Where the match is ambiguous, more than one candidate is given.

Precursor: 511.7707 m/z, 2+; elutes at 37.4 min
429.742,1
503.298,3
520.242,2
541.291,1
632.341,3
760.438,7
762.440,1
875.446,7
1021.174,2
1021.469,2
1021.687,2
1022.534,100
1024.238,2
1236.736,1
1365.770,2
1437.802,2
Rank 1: FDKEWVAK, high, 99%
Precursor error: +3.5 ppm
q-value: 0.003
Measured neutral mass: 1021.527 Da
Residues the ladder does not order: F1-D2, W5-K8
Fragment matches: p+ = 1022.534; y6+ = 760.438; y5+ = 632.341; y4+ = 503.298; b4+ = 520.242

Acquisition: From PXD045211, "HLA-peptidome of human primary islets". The sample was obtained from Homo sapiens. Protease: none. The experiment used timsTOF SCP as its mass spectrometer.